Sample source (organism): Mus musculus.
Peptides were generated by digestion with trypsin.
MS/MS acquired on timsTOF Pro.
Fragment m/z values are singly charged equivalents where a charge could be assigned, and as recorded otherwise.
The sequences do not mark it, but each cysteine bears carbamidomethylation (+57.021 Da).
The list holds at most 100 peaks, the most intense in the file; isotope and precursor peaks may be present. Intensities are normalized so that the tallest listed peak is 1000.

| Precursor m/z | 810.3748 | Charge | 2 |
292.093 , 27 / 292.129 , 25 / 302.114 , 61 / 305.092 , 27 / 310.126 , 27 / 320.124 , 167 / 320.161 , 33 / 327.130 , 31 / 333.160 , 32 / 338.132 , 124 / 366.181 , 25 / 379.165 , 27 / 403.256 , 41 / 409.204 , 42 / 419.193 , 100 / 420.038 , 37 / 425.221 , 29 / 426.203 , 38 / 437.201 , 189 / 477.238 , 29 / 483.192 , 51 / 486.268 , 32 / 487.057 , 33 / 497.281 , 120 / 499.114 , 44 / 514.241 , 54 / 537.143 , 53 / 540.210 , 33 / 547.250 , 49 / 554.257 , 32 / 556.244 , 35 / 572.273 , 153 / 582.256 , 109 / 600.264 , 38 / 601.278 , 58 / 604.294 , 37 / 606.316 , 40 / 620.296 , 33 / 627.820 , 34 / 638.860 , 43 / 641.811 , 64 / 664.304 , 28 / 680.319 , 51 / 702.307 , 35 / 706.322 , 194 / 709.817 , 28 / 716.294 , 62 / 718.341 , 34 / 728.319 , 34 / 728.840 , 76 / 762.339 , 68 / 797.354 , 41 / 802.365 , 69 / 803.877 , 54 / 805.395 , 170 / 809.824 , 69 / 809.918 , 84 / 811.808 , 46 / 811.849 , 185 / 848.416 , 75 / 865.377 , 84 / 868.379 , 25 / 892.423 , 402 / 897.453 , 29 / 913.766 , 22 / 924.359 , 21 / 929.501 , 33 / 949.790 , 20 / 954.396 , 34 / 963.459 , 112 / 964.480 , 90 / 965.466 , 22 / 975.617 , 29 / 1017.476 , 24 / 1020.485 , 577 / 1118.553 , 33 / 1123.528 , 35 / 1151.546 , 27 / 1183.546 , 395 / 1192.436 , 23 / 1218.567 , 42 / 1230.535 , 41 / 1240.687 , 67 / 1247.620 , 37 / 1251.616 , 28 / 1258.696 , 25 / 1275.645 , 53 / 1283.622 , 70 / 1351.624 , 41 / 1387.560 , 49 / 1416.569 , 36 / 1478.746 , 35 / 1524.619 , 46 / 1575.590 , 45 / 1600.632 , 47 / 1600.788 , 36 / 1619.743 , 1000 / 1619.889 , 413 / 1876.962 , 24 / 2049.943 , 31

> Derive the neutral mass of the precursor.
1618.735 Da [(m/z − 1.00728) × 2].

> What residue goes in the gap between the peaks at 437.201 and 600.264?
Gap: 163.063 | Match: tyrosine (Y) | Residue mass: 163.063

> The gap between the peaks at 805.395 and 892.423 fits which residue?
Gap: 87.028 | Match: serine (S) | Residue mass: 87.032

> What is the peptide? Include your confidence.
  YSSVYGASVSDEDLK - 0.99

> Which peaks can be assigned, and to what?
706.322 -> y6; 805.395 -> y7; 892.423 -> y8; 963.459 -> y9; 1020.485 -> y10; 1183.546 -> y11; 641.811 -> y12++; 728.840 -> y14++; 338.132 -> b3; 437.201 -> b4; 600.264 -> b5; 728.319 -> b7; 601.278 -> y5-H2O; 1351.624 -> y13-H2O; 320.124 -> b3-H2O; 419.193 -> b4-H2O; 582.256 -> b5-H2O; 409.204 -> a4; 572.273 -> a5; 1619.743 -> precursor; 292.129 -> int. YGA; 320.161 -> int. VYG

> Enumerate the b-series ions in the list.
b3, b4, b5 and b7.